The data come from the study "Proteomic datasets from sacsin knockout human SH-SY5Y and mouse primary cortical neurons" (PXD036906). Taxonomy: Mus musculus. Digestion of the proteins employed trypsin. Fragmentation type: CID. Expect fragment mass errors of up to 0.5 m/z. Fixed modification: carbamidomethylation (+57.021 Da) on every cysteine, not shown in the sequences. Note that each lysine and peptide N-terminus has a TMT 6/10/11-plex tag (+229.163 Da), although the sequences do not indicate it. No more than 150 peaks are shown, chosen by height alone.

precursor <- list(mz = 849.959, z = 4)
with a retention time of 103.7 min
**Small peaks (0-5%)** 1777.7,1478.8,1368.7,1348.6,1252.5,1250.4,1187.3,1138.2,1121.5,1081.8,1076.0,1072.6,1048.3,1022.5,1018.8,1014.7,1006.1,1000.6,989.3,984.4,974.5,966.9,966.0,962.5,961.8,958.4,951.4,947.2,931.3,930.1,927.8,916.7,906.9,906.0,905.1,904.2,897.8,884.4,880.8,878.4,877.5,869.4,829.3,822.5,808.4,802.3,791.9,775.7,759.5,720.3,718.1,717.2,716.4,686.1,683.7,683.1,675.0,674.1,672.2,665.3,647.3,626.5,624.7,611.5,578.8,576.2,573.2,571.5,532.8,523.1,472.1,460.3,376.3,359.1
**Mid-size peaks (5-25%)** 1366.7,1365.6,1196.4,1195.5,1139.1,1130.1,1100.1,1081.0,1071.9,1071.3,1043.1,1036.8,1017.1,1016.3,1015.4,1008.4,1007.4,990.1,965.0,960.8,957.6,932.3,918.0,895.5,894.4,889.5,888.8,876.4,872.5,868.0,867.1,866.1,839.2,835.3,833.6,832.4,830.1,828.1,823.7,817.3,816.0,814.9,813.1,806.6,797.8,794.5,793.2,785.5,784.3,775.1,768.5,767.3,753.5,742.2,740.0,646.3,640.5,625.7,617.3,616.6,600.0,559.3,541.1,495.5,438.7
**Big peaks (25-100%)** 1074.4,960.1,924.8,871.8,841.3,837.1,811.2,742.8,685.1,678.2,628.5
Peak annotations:
| m/z | ion |
|---|---|
| 784.3 | y_8 |
| 600.0 | y_10++ |
| 628.5 | y_11++ |
| 1368.7 | y_12 |
| 685.1 | y_12++ |
| 742.8 | y_13++ |
| 811.2 | y_14++ |
| 924.8 | y_16++ |
| 960.1 | y_17++ |
| 640.5 | y_17+++ |
| 678.2 | y_18+++ |
| 1074.4 | y_19++ |
| 1139.1 | y_20++ |
| 835.3 | y_22+++ |
| 559.3 | b_3 |
| 646.3 | b_4 |
| 793.2 | b_5 |
| 894.4 | b_6 |
| 1007.4 | b_7 |
| 1121.5 | b_8 |
| 1250.4 | b_9 |
| 625.7 | b_9++ |
| 1365.6 | b_10 |
| 1478.8 | b_11 |
| 832.4 | b_13++ |
| 888.8 | b_14++ |
| 957.6 | b_15++ |
| 1015.4 | b_16++ |
| 1071.9 | b_17++ |
| 871.8 | b_20+++ |
| 767.3 | y_8-NH3 |
| 876.4 | b_6-H2O |
| 541.1 | y_14+++ or b_3-H2O |
| 647.3 | b_4 M+1 |
| 785.5 | y_8 M+1 |
| 877.5 | b_6-H2O M+1 |
| 895.5 | b_6 M+1 |
| 1008.4 | b_7 M+1 |
| 1366.7 | b_10 M+1 |
Likeliest peptide: TEVSFTLNEDLANIHDIGGKPASVSAPR
Match confidence: confident
Molecular formula: C143[13C]8H244N38[15N]2O48
Theoretical neutral mass: 3395.8091 Da
Backbone bonds with an ion: 17 of 27
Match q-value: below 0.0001
Protein's organism: Mus musculus
Order taken from the database: T1-V3, G19-K20, P21-R28